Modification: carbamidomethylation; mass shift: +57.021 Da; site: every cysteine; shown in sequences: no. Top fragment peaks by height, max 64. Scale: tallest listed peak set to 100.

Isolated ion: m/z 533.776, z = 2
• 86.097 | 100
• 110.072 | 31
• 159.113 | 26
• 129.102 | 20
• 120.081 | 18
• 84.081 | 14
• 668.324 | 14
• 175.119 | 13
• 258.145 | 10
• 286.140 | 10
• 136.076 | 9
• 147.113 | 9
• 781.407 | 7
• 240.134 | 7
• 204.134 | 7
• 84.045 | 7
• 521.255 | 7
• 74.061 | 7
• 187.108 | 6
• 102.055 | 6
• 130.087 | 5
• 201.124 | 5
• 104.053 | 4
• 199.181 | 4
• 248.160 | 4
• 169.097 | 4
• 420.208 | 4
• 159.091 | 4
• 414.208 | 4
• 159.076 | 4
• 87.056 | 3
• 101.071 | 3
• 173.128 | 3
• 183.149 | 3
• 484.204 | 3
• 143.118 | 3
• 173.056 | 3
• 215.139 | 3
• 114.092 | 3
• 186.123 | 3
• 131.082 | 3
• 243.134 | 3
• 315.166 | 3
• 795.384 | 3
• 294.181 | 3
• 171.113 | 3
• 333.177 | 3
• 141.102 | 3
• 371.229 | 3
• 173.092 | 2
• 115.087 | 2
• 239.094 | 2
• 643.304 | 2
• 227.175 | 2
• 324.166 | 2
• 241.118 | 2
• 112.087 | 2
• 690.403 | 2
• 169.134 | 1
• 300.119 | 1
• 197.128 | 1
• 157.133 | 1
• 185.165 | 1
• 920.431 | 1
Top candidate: N[Deamidated]GLLFTSEGK
Conf.: 98%
Close rivals: none
Monoisotopic mass: 1065.5342 Da
Share of listed intensity explained: 61%
Cleavages seen: 8 of 9
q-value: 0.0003
From protein: Queuine tRNA-ribosyltransferase (tgt, A0A7Y4IM07)
Residues: 297-306
Fragment annotation:
• 86.097 | 100 "Imm-L/I"
• 110.072 | 31 "none"
• 159.113 | 26 "none"
• 129.102 | 20 "y1-H2O"
• 120.081 | 18 "Imm-F"
• 84.081 | 14 "Imm-K-NH3"
• 668.324 | 14 "y6"
• 175.119 | 13 "none"
• 258.145 | 10 "a3"
• 286.140 | 10 "b3"
• 136.076 | 9 "none"
• 147.113 | 9 "y1"
• 781.407 | 7 "y7"
• 240.134 | 7 "none"
• 204.134 | 7 "y2"
• 84.045 | 7 "Imm-E-H2O"
• 521.255 | 7 "y5"
• 74.061 | 7 "Imm-T"
• 187.108 | 6 "y2-NH3"
• 102.055 | 6 "Imm-E"
• 130.087 | 5 "y1-NH3"
• 201.124 | 5 "none"
• 104.053 | 4 "none"
• 199.181 | 4 "int(LL-CO)"
• 248.160 | 4 "none"
• 169.097 | 4 "none"
• 420.208 | 4 "y4"
• 159.091 | 4 "none"
• 414.208 | 4 "none"
• 159.076 | 4 "none"
• 87.056 | 3 "none"
• 101.071 | 3 "none"
• 173.128 | 3 "none"
• 183.149 | 3 "none"
• 484.204 | 3 "none"
• 143.118 | 3 "int(GL-CO)"
• 173.056 | 3 "b2"
• 215.139 | 3 "none"
• 114.092 | 3 "none"
• 186.123 | 3 "y2-H2O"
• 131.082 | 3 "none"
• 243.134 | 3 "none"
• 315.166 | 3 "y3-H2O"
• 795.384 | 3 "none"
• 294.181 | 3 "none"
• 171.113 | 3 "int(GL)"
• 333.177 | 3 "y3"
• 141.102 | 3 "none"
• 371.229 | 3 "none"
• 173.092 | 2 "none"
• 115.087 | 2 "none"
• 239.094 | 2 "none"
• 643.304 | 2 "none"
• 227.175 | 2 "int(LL)"
• 324.166 | 2 "none"
• 241.118 | 2 "none"
• 112.087 | 2 "none"
• 690.403 | 2 "none"
• 169.134 | 1 "none"
• 300.119 | 1 "none"
• 197.128 | 1 "none"
• 157.133 | 1 "none"
• 185.165 | 1 "none"
• 920.431 | 1 "b9"

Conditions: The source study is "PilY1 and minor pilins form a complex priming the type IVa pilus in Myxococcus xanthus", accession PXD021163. Material from Myxococcus xanthus DK 1622 was analysed. Sample details: strain: DK1622 derivative. Proteins were cut into peptides with trypsin. Acquisition instrument: Q Exactive.